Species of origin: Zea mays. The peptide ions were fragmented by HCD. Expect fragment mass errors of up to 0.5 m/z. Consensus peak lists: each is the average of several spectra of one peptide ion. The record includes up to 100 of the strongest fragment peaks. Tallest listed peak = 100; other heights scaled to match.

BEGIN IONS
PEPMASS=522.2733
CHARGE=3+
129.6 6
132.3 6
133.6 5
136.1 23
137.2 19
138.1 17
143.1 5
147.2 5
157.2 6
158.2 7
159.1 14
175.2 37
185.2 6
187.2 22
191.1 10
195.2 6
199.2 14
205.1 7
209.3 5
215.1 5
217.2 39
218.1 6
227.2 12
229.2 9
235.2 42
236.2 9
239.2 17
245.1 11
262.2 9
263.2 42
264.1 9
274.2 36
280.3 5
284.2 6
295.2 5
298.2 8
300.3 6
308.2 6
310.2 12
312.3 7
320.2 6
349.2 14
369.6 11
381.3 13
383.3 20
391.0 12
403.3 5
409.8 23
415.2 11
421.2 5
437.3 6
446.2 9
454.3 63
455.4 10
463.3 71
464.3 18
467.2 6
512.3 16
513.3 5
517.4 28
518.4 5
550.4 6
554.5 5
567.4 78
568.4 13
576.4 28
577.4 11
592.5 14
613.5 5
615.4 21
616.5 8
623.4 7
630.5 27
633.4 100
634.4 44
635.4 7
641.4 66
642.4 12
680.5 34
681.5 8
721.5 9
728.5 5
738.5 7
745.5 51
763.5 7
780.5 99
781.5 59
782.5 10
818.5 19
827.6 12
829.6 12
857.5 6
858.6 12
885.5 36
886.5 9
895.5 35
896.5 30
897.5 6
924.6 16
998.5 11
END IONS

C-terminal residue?
That is arginine (R).

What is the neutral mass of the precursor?
1563.798 Da, from (m/z − 1.00728) × 3.

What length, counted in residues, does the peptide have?
Its length is 14 residues.

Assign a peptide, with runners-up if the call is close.
THAAMEPFIIAAHR - 0.99

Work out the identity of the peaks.
175.2: y1, 312.3: y2, 383.3: y3, 454.3: y4, 567.4: y5, 284.2: y5++, 680.5: y6, 827.6: y7, 924.6: y8, 239.2: b2, 310.2: b3, 381.3: b4, 191.1: b4++, 512.3: b5, 641.4: b6, 738.5: b7, 885.5: b8, 998.5: b9, 158.2: y1-NH3, 295.2: y2-NH3, 550.4: y5-NH3, 623.4: b6-H2O, 455.4: y4 iso1, 513.3: b5 iso1, 568.4: y5 iso1, 642.4: b6 iso1, 681.5: y6 iso1, 886.5: b8 iso1